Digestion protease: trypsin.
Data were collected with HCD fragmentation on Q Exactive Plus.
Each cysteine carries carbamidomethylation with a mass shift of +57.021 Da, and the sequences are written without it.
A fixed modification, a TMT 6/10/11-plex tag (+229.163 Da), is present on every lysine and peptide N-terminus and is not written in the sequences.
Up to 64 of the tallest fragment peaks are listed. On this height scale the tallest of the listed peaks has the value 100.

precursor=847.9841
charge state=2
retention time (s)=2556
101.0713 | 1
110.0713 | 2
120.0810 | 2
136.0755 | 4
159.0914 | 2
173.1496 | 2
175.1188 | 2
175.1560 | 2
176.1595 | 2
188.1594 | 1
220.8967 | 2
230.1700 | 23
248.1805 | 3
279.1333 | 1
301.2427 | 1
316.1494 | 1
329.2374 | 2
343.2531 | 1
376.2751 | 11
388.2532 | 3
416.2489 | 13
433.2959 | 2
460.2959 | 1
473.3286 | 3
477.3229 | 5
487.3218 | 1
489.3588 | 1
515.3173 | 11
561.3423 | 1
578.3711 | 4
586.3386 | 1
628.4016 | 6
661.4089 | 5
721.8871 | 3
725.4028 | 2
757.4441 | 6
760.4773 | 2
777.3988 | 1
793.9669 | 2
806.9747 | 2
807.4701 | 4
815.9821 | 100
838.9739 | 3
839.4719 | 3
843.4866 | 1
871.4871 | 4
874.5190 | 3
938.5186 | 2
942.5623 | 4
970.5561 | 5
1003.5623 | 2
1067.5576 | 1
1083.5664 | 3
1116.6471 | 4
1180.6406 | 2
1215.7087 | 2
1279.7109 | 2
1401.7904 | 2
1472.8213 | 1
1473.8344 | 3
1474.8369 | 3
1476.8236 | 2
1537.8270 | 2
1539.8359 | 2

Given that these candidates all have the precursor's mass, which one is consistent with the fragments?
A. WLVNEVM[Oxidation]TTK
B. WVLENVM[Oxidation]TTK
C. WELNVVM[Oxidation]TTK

Answer: B

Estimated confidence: 99%
Peak assignments:
p-CH4SO 2+ 815.9821
intact tag 230.1700
b1 416.2489
y1 376.2751
b2 515.3173
b3 628.4016
b4 757.4441
y4-CH4SO 661.4089
b6 970.5561
y2 477.3229
y8-CH4SO 1116.6471
a6 942.5623
b5 871.4871
y3 578.3711
a1 388.2532
p-NH3 2+ 839.4719
y6-CH4SO 874.5190
p-H2O 2+ 838.9739
y9-CH4SO 1215.7087
y4 725.4028
y7-CH4SO 1003.5623
y8 1180.6406
y6 938.5186
W immonium 159.0914
y9 1279.7109
y5-CH4SO 760.4773
y7 1067.5576
a2 487.3218
y2-NH3 460.2959
a5 843.4866
y3-NH3 561.3423